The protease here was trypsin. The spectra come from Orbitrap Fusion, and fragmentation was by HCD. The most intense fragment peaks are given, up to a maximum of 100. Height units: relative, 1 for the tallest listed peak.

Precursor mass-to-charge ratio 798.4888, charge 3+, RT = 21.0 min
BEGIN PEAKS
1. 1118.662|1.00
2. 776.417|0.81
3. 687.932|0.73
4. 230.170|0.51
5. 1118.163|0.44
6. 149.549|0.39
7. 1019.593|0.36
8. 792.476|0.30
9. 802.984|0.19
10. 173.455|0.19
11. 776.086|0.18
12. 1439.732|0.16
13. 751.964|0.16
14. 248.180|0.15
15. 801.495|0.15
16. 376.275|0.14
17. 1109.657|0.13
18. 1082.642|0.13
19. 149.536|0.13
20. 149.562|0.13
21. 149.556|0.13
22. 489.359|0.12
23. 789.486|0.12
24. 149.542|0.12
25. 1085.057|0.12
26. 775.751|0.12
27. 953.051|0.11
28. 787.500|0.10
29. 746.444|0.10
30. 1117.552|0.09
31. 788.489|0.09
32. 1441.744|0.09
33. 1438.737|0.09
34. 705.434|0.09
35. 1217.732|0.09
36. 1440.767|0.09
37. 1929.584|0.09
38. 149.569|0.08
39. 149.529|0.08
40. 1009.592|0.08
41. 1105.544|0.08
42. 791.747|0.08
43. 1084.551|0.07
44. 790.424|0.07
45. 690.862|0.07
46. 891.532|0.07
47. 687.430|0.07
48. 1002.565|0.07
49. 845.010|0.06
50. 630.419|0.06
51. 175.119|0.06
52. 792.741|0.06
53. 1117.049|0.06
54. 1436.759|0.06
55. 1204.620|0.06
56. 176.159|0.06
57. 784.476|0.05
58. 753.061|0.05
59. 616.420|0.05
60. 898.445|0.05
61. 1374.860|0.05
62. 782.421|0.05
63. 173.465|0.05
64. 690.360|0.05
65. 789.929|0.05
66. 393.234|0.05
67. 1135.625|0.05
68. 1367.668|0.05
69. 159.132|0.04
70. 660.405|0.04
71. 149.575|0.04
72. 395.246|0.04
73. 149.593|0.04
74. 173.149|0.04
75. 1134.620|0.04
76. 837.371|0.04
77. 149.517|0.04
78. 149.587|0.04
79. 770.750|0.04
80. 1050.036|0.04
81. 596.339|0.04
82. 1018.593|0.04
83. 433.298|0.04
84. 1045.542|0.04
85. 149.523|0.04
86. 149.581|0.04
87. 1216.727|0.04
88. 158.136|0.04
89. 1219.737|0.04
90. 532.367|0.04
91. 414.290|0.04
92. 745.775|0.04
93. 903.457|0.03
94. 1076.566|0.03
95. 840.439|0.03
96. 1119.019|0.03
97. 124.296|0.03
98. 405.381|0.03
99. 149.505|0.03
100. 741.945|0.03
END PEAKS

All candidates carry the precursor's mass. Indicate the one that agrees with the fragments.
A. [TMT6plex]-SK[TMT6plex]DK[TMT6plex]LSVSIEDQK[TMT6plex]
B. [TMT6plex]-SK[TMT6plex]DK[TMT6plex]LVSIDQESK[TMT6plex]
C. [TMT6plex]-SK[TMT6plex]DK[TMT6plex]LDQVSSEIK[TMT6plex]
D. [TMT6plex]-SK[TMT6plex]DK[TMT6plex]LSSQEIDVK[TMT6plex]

C, i.e. [TMT6plex]-SK[TMT6plex]DK[TMT6plex]LDQVSSEIK[TMT6plex].

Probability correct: 98%
What each peak is:
m/z 230.17: whole tag
m/z 376.28: y1
m/z 395.25: b3++
m/z 489.36: y2
m/z 630.42: b5++
m/z 687.43: y4-H2O
m/z 687.93: b6++
m/z 705.43: y4
m/z 751.96: b7++
m/z 789.49: b3
m/z 801.50: b8++
m/z 802.98: y10++
m/z 845.01: b9++
m/z 891.53: y6
m/z 953.05: b11++
m/z 1002.57: y7-NH3
m/z 1009.59: b12++
m/z 1019.59: y7
m/z 1134.62: y8
m/z 1135.63: y8 13C
m/z 1374.86: b6